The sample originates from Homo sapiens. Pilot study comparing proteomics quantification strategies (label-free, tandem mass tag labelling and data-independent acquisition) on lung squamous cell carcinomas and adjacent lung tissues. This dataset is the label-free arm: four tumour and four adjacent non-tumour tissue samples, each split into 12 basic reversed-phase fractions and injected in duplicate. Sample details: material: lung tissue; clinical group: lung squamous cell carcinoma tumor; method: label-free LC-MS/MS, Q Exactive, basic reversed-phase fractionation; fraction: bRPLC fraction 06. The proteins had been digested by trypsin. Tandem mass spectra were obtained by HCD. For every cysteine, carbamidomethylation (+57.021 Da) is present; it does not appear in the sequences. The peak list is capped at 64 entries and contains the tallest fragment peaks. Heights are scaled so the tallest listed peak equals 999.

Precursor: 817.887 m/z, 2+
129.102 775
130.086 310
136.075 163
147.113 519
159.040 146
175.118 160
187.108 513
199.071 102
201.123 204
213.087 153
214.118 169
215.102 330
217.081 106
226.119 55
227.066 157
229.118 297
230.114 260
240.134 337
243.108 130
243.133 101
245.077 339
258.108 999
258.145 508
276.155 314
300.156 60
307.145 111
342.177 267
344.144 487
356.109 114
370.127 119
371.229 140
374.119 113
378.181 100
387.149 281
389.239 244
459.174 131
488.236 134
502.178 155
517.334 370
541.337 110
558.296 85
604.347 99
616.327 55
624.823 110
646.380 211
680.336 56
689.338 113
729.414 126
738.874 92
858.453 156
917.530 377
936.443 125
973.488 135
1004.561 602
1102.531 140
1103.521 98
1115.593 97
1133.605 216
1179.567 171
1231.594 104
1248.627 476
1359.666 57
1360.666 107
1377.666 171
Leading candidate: [Carbamyl]-DVEDESTGLEKIEK
Assignment confidence: 90%
Chemical formula: C67H111N17O30 | Calculated mass: 1633.7683 Da | Backbone bonds with an ion: 11 of 13 | Source protein: Serpin B5 (SERPINB5, P36952) | Residues: 235-248 | Organism: Homo sapiens | Observed mass: 1633.759 Da | Order not shown by the fragments: T7-L9
Marked peaks:
129.102,y1-H2O+
130.086,y1-NH3+
147.113,y1+
159.040,b1+
199.071,int. ES-H2O
201.123,int. VE-CO
217.081,int. ES
227.066,int. ED-H2O
229.118,int. VE
230.114,a2+
243.133,int. LE
245.077,int. ED
258.108,b2+
258.145,y2-H2O+
276.155,y2+
300.156,int. GLE
344.144,int. VED
356.109,int. EDE-H2O
371.229,y3-H2O+
374.119,int. EDE
387.149,b3+
389.239,y3+
502.178,b4+
517.334,y4+
558.296,y10-H2O++
624.823,y11++
646.380,y5+
680.336,y12-H2O++
689.338,y12++
738.874,y13++
917.530,y8+
1004.561,y9+
1115.593,y10-H2O+
1133.605,y10+
1231.594,y11-NH3+
1248.627,y11+
1359.666,y12-H2O+
1377.666,y12+
Further peaks fit a co-eluting peptide: VNQIGSVTESLQACK (2+), giving b2+ 214.118, y2+ 307.145, b3+ 342.177, y3+ 378.181, y8+ 936.443, y11+ 1179.567